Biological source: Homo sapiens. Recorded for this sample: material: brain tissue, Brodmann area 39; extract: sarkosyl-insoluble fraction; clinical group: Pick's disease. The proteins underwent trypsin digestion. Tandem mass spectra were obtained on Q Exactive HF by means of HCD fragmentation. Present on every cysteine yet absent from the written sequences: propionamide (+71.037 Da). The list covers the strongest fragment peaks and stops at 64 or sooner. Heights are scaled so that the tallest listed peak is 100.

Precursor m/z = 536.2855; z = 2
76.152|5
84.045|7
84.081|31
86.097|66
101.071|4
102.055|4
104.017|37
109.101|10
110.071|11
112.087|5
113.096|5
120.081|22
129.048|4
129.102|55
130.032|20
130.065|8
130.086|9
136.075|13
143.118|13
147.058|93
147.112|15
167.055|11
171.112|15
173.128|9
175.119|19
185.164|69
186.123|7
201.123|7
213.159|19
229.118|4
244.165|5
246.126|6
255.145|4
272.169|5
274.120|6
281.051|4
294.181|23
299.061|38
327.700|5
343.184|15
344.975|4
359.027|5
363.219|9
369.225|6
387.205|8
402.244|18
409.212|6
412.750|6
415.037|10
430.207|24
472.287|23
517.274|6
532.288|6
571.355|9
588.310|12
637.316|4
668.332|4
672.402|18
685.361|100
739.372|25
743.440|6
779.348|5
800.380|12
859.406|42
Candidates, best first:
- LVCPADNLR, probability 99%
PTMs: only the fixed ones | Elemental formula: C45H78N14O14S | Theoretical neutral mass: 1070.5543 Da | Precursor error: +2.0 ppm | Share of listed intensity explained: 38% | Measured neutral mass: 1070.556 Da
Identified fragments: [(86.097, "imm. L/I"), (112.087, "imm. R-NH3"), (175.119, "y(1)"), (185.164, "a(2)"), (213.159, "b(2)"), (343.184, "y(6) 2+"), (387.205, "b(3)"), (402.244, "y(3)"), (430.207, "y(7) 2+"), (517.274, "y(4)"), (588.310, "y(5)"), (668.332, "y(6)-NH3"), (685.361, "y(6)"), (859.406, "y(7)")]